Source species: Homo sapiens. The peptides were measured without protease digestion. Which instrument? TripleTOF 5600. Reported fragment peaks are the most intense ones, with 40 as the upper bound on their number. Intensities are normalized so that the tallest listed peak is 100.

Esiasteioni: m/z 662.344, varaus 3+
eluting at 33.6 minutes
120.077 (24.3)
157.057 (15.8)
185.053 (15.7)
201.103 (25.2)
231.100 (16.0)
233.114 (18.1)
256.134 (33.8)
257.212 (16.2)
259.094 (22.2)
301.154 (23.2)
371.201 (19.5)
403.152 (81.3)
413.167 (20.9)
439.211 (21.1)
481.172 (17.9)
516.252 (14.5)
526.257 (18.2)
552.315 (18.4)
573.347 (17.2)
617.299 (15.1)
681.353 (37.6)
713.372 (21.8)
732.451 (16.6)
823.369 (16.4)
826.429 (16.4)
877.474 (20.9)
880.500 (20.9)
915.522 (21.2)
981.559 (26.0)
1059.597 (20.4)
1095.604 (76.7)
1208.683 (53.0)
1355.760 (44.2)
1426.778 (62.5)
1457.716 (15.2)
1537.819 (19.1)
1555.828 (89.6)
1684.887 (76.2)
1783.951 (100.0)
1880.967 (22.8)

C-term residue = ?
K, lysine.

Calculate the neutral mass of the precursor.
It comes to 1984.010 Da, via (m/z − 1.00728) × 3.

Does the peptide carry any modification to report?
No.

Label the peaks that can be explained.
y3 439.211
y4 552.315
y5 681.353
y7 880.500
y8 981.559
y9 1095.604
y10 1208.683
y11 1355.760
y12 1426.778
y13 1555.828
y14 1684.887
y15 1783.951
b3 301.154
y13-H2O 1537.819
y16-NH3 1880.967
b2-NH3 185.053
b4-NH3 413.167
int EE-CO 231.100
int EE 259.094

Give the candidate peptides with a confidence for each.
SNVEEAFINTAKEIYEK (prob. 99%)

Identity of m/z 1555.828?
m/z 1555.828 is due to y13, that is, the last 13 residues (EAFINTAKEIYEK), charge 1+.

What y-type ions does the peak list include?
y3, y4, y5, y7, y8, y9, y10, y11, y12, y13, y14 and y15.